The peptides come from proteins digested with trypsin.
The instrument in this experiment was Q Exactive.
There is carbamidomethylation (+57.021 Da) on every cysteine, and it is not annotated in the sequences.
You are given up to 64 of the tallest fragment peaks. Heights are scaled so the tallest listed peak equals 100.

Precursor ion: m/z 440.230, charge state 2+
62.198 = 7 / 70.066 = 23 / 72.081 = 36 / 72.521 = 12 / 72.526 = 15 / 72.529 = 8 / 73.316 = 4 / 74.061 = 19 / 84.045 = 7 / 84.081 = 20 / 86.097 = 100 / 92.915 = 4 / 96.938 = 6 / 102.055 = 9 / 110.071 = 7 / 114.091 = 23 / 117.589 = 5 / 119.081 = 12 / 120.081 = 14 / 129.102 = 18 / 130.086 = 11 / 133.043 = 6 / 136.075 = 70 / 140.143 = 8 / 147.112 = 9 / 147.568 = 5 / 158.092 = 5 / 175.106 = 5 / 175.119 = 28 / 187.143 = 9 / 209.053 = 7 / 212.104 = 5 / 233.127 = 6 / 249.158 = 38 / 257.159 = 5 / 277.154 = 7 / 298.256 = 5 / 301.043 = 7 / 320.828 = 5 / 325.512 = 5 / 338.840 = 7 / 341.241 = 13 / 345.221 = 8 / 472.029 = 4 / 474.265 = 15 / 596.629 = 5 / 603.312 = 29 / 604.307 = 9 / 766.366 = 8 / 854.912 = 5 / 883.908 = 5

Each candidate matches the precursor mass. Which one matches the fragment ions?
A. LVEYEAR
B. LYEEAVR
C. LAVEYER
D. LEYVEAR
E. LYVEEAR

LYEEAVR, choice B. In terms of matched b and y ions, the counts are 2 for A, 6 for B, 2 for C, 3 for D and 4 for E.

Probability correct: 0.98
Annotation:
  175.119 y1
  345.221 y3
  474.265 y4
  603.312 y5
  766.366 y6
  277.154 b2
  158.092 y1-NH3
  257.159 y2-NH3
  249.158 a2
  72.081 imm V
  84.045 imm E-H2O
  86.097 imm L/I
  102.055 imm E
  136.075 imm Y